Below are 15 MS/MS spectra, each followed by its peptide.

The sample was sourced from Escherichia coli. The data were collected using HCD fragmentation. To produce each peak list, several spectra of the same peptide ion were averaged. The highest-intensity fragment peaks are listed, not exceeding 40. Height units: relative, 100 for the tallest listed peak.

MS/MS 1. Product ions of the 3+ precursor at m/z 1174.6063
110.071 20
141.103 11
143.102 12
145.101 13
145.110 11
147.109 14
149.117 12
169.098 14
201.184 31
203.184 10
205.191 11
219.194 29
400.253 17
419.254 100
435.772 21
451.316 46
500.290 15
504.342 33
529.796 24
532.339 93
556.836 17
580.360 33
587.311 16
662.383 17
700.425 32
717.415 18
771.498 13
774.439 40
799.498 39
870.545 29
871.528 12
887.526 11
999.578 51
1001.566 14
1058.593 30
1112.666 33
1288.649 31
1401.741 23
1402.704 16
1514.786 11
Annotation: 451.316: y1; 580.360: y2; 717.415: y3; 774.439: y4; 887.526: y5; 1001.566: y6; 1058.593: y7; 529.796: y7(2+); 587.311: y8(2+); 1288.649: y9; 1401.741: y10; 1514.786: y11; 419.254: b1; 532.339: b2; 700.425: b4; 799.498: b5; 870.545: b6; 999.578: b7; 1112.666: b8; 1402.704: y24-H2O(2+); 504.342: a2; 771.498: a5; 141.103: internal-PA-CO; 169.098: internal-PA; 110.071: imm(H)
Matches: {"[iTRAQ8plex]-NLPAVAELGTASGFDMELLDN[Deamidated]GNLGHEK[iTRAQ8plex]": 0.99}

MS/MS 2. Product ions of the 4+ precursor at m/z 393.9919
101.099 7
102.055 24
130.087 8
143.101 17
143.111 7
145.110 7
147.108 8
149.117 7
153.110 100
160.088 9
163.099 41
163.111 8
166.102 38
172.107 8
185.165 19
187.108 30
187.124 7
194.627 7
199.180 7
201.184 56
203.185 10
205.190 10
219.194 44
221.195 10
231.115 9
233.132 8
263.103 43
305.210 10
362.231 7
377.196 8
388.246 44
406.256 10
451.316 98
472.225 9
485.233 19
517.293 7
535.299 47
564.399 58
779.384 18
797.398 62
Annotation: 451.316: y1; 564.399: y2; 406.256: b1; 535.299: b2; 797.398: b4; 517.293: b2-H2O; 779.384: b4-H2O; 102.055: imm(E); 305.210: tag ion
Matches: {"[iTRAQ8plex]-TEFDVILK[iTRAQ8plex]": 0.99}

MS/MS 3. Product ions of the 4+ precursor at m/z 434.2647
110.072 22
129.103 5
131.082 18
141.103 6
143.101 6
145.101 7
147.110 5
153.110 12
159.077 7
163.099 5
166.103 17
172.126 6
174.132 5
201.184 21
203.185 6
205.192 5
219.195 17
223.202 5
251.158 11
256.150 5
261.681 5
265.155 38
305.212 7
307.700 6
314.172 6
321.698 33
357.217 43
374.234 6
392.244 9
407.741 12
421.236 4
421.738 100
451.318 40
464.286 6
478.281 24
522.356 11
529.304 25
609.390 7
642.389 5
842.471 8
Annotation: 451.318: y1; 522.356: y2; 261.681: y2(2+); 609.390: y3; 392.244: b1; 529.304: b2; 265.155: b2(2+); 642.389: b3; 321.698: b3(2+); 357.217: b4(2+); 842.471: b5; 421.738: b5(2+); 478.281: b6(2+); 256.150: b2-H2O(2+); 131.082: internal-AS-CO; 159.077: internal-AS; 314.172: internal-LAE; 110.072: imm(H); 305.212: tag ion
Matches: {"[iTRAQ8plex]-SHLAELVASAK[iTRAQ8plex]": 0.99}

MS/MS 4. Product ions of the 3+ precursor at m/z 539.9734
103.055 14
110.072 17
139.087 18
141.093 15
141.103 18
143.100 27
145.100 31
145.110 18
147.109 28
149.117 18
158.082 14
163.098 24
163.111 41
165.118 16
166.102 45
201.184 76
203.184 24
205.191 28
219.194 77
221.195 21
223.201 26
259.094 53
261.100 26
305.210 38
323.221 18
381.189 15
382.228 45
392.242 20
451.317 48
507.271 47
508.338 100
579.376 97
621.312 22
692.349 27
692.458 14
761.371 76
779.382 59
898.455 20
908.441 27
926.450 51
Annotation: 451.317: y1; 508.338: y2; 579.376: y3; 692.458: y4; 392.242: b1; 507.271: b2; 621.312: b4; 692.349: b5; 779.382: b6; 926.450: b7; 761.371: b6-H2O; 908.441: b7-H2O; 898.455: a7; 305.210: tag ion
Matches: {"[iTRAQ8plex]-SN[Deamidated]GGASFIAGK[iTRAQ8plex]": 0.99}

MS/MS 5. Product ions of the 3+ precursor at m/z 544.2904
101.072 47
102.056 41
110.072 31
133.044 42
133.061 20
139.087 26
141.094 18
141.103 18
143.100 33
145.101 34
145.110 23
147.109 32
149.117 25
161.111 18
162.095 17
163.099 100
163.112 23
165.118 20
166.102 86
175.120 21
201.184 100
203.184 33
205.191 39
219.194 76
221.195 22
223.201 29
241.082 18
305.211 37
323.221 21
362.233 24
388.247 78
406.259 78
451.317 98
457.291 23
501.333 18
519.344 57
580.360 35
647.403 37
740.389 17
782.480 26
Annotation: 451.317: y1; 580.360: y2; 740.389: y3; 406.259: b1; 519.344: b2; 647.403: b3; 501.333: b2-H2O; 101.072: imm(Q); 102.056: imm(E); 133.044: imm(C(cam)); 305.211: tag ion
Matches: {"[iTRAQ8plex]-TLQEDC[Carbamidomethyl]EK[iTRAQ8plex]": 0.99}

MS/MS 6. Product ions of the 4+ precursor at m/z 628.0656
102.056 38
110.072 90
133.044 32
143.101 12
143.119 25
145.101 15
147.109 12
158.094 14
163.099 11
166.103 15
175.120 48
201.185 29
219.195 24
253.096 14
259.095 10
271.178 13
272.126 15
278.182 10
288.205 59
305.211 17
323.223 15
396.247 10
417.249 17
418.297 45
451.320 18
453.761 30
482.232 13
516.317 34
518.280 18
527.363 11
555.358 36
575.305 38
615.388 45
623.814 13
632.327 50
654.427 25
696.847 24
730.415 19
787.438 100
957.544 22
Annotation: 175.120: y1; 288.205: y2; 417.249: y3; 516.317: y4; 615.388: y5; 730.415: y6; 787.438: y7; 957.544: y9; 623.814: y11(2+); 418.297: b1; 555.358: b2; 278.182: b2(2+); 654.427: b3; 396.247: b4(2+); 453.761: b5(2+); 518.280: b6(2+); 575.305: b7(2+); 632.327: b8(2+); 696.847: b9(2+); 158.094: y1-NH3; 271.178: y2-NH3; 527.363: a2; 253.096: internal-HD; 272.126: internal-GDV; 102.056: imm(E); 110.072: imm(H); 133.044: imm(C(cam)); 305.211: tag ion
Matches: {"[iTRAQ8plex]-LHVHDENNEC[Carbamidomethyl]GIGDVVEIR": 0.99}

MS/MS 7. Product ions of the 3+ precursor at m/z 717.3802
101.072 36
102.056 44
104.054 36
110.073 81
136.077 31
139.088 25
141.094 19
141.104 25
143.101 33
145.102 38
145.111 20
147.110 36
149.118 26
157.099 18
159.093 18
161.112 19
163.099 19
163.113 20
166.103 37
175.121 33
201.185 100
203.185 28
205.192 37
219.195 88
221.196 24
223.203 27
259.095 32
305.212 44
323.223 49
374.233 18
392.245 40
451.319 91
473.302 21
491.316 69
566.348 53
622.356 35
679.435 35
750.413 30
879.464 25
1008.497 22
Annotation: 451.319: y1; 566.348: y2; 679.435: y3; 392.245: b1; 491.316: b2; 622.356: b3; 750.413: b4; 879.464: b5; 1008.497: b6; 473.302: b2-H2O; 101.072: imm(Q); 102.056: imm(E); 104.054: imm(M); 305.212: tag ion
Matches: {"[iTRAQ8plex]-SVMQEETQSFLDK[iTRAQ8plex]": 0.99}

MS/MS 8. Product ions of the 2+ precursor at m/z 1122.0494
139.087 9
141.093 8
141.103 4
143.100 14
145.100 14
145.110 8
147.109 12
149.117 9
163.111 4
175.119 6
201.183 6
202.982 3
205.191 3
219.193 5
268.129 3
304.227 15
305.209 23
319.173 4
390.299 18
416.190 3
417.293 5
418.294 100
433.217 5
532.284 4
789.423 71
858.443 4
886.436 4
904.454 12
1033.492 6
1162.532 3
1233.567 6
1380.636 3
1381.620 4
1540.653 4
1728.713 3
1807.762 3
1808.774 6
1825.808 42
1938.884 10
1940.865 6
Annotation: 175.119: y1; 319.173: y3; 433.217: y4; 532.284: y5; 789.423: y8; 904.454: y9; 1033.492: y10; 1162.532: y11; 1233.567: y12; 1380.636: y13; 1540.653: y14; 1825.808: y17; 418.294: b1; 416.190: y4-NH3; 886.436: y9-H2O; 1808.774: y17-NH3; 390.299: a1; 305.209: tag ion; 1381.620: y13 isotope
Matches: {"[iTRAQ8plex]-LPSTC[Carbamidomethyl]FAEEN[Deamidated]GSIVNSGR": 0.99}

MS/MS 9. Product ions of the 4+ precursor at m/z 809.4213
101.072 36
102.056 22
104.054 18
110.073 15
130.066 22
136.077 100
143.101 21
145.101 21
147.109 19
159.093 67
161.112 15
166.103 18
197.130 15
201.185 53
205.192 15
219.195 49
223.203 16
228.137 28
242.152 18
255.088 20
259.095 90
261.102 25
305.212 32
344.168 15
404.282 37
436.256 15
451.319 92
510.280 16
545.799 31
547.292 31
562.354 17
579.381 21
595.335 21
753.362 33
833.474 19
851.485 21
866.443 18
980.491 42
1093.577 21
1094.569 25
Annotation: 451.319: y1; 579.381: y2; 436.256: b1; 753.362: b4; 866.443: b5; 980.491: b6; 1093.577: b7; 562.354: y2-NH3; 101.072: imm(Q); 102.056: imm(E); 104.054: imm(M); 136.077: imm(Y); 159.093: imm(W); 305.212: tag ion; 1094.569: b7 isotope
Matches: {"[iTRAQ8plex]-MGMELNLVQLIAYTDWN[Deamidated]ETQQK[iTRAQ8plex]": 0.90}

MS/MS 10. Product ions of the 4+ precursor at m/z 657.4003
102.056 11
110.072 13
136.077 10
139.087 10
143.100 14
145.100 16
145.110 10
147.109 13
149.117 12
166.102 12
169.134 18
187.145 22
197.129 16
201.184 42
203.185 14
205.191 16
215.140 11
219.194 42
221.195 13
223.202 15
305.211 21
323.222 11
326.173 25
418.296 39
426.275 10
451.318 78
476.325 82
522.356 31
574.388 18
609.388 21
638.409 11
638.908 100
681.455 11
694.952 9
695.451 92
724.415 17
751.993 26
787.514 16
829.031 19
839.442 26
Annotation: 451.318: y1; 522.356: y2; 609.388: y3; 724.415: y4; 839.442: y5; 418.296: b1; 476.325: b3(2+); 574.388: b5(2+); 638.908: b6(2+); 695.451: b7(2+); 751.993: b8(2+); 787.514: b9(2+); 829.031: b10-H2O(2+); 169.134: internal-PV-CO; 187.145: internal-TL-CO; 197.129: internal-PV; 215.140: internal-TL; 326.173: internal-PVE; 102.056: imm(E); 305.211: tag ion
Matches: {"[iTRAQ8plex]-LTK[iTRAQ8plex]PVELIATLDDSAK[iTRAQ8plex]": 0.99}

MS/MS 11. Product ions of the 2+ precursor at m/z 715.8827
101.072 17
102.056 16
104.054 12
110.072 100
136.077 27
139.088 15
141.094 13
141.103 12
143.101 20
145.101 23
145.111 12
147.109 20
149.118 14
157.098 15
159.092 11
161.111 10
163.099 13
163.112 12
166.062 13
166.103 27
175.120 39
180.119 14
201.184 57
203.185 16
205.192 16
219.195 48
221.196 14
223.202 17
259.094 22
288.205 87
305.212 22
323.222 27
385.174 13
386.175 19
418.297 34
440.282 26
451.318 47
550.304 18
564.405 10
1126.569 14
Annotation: 175.120: y1; 288.205: y2; 550.304: y4; 418.297: b1; 1126.569: b8-NH3; 305.212: tag ion
Matches: {"[iTRAQ8plex]-LSGFGN[Deamidated]FDLR": 0.90}

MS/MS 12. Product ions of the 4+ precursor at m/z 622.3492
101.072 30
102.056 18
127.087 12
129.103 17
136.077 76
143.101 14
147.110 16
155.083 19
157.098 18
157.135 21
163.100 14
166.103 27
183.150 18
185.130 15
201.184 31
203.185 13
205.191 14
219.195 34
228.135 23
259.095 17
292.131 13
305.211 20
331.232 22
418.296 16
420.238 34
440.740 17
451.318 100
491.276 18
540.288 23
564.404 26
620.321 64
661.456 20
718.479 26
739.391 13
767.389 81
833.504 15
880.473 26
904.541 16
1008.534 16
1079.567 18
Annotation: 451.318: y1; 564.404: y2; 661.456: y3; 331.232: y3(2+); 718.479: y4; 833.504: y5; 904.541: y6; 420.238: b1; 491.276: b2; 620.321: b3; 767.389: b4; 880.473: b5; 1008.534: b6; 1079.567: b7; 739.391: a4; 127.087: internal-GP-CO; 129.103: internal-GV-CO; 155.083: internal-GP; 157.098: internal-GV; 157.135: internal-AI-CO; 185.130: internal-AI; 228.135: internal-GVA; 292.131: internal-AYG; 101.072: imm(Q); 102.056: imm(E); 136.077: imm(Y); 305.211: tag ion
Matches: {"[iTRAQ8plex]-N[Deamidated]AEFLQAYGVAIADGPLK[iTRAQ8plex]": 0.99}

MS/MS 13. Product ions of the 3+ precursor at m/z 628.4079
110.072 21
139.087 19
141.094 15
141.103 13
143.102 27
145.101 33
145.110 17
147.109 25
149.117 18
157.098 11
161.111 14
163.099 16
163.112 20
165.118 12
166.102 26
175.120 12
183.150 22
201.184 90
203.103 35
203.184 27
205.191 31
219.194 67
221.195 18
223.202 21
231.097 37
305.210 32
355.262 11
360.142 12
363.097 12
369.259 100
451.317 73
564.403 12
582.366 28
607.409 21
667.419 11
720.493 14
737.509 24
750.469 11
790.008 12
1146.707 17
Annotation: 451.317: y1; 607.409: y3; 720.493: y4; 1146.707: y8; 737.509: b1; 369.259: b1(2+); 582.366: b5(2+); 667.419: b7(2+); 305.210: tag ion
Matches: {"[iTRAQ8plex]-K[iTRAQ8plex]PITDLGVK[iTRAQ8plex]": 0.99}

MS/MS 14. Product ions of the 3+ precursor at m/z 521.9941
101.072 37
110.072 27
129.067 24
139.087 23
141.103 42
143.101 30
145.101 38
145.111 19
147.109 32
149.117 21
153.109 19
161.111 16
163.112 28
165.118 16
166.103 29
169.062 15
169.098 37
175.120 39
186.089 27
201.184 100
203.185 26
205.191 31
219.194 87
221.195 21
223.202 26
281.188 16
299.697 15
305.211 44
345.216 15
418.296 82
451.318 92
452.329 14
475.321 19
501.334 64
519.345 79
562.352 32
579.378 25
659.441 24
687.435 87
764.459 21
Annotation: 451.318: y1; 579.378: y2; 764.459: y4; 418.296: b1; 519.345: b2; 687.435: b4; 562.352: y2-NH3; 501.334: b2-H2O; 659.441: a4; 101.072: imm(Q); 305.211: tag ion; 452.329: y1 isotope
Matches: {"[iTRAQ8plex]-LTPALGQQK[iTRAQ8plex]": 0.99}

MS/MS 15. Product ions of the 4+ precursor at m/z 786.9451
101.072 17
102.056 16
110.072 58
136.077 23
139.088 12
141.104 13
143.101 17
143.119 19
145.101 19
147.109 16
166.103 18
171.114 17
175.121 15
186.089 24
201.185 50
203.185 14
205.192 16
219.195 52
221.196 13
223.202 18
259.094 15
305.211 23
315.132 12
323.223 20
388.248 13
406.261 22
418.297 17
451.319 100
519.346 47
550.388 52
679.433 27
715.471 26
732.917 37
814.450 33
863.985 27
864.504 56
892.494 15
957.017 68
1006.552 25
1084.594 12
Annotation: 451.319: y1; 550.388: y2; 679.433: y3; 864.504: y5; 406.261: b1; 519.346: b2; 715.471: b4; 732.917: b11(2+); 814.450: b12(2+); 863.985: b13(2+); 892.494: b14(2+); 957.017: b15(2+); 1006.552: b16(2+); 1084.594: b18(2+); 143.119: internal-GI-CO; 171.114: internal-GI; 186.089: internal-GQ; 315.132: internal-GQE; 101.072: imm(Q); 102.056: imm(E); 110.072: imm(H); 136.077: imm(Y); 305.211: tag ion
Matches: {"[iTRAQ8plex]-TIPVPMVVGHEYVGEVVGIGQEVK[iTRAQ8plex]": 0.99}